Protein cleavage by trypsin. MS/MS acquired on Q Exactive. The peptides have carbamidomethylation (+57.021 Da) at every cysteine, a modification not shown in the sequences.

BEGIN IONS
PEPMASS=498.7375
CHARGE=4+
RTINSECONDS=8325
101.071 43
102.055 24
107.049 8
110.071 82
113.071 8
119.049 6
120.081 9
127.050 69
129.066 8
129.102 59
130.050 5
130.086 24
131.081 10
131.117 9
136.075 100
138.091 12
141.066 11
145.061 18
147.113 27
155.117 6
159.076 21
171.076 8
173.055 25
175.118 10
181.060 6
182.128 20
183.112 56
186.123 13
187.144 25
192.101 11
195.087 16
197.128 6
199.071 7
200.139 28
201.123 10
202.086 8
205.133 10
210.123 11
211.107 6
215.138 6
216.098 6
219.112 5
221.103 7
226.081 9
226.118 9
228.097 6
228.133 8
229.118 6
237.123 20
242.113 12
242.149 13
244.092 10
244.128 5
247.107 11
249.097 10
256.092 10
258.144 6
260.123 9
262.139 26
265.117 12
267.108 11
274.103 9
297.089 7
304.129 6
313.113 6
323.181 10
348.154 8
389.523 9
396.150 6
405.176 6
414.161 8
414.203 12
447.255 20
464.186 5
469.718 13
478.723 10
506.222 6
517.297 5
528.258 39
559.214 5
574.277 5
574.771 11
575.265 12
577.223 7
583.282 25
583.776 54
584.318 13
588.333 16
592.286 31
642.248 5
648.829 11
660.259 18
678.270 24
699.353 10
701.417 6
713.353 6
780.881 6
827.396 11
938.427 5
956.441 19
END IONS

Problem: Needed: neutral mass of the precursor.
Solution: It is 1990.921 Da, since (m/z − 1.00728) × 4 gives that value.

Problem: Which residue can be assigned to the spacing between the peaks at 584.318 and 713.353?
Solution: Gap 129.035: glutamate (E), residue mass 129.043.

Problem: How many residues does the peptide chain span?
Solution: Peptide length = 18 residues.

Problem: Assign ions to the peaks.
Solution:
m/z 101.07: immonium Q
m/z 102.06: immonium E
m/z 110.07: immonium H
m/z 129.10: y1-18
m/z 130.09: y1-17
m/z 131.08: internal TG-28
m/z 136.08: immonium Y
m/z 141.07: internal TG-18
m/z 145.06: a2
m/z 147.11: y1
m/z 159.08: internal TG
m/z 173.06: b2
m/z 186.12: internal GK
m/z 187.14: internal TI-28
m/z 195.09: internal HG
m/z 197.13: internal TI-18
m/z 200.14: internal QV-28
m/z 201.12: internal VE-28
m/z 211.11: internal VE-18
m/z 215.14: internal TI
m/z 216.10: internal EN-28
m/z 226.08: internal EN-18
m/z 228.13: internal QV
m/z 229.12: internal VE
m/z 237.12: internal TY-28
m/z 242.11: internal TGT-18
m/z 242.15: internal IQ
m/z 244.09: internal EN
m/z 244.13: y2-18
m/z 247.11: internal TY-18
m/z 249.10: internal EH-18
m/z 256.09: b3-18
m/z 260.12: internal TGT
m/z 262.14: y2
m/z 265.12: internal TY
m/z 267.11: internal EH
m/z 274.10: b3
m/z 313.11: b4-18
m/z 323.18: internal HGK
m/z 414.16: b5-18
m/z 414.20: y7^2+
m/z 447.26: y4
m/z 469.72: y8-18^2+
m/z 478.72: y8^2+
m/z 528.26: y9^2+
m/z 577.22: b6-18
m/z 583.28: y10-18^2+
m/z 583.78: y10-17^2+
m/z 584.32: y5
m/z 592.29: y10^2+
m/z 648.83: y11^2+
m/z 678.27: b7-18
m/z 699.35: y12^2+
m/z 713.35: y6
m/z 780.88: y13^2+
m/z 827.40: y7
m/z 938.43: y8-18
m/z 956.44: y8

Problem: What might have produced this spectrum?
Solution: GDTGTYTIQVENEHGKDK
Certainty: very high
Alternative assignments: none close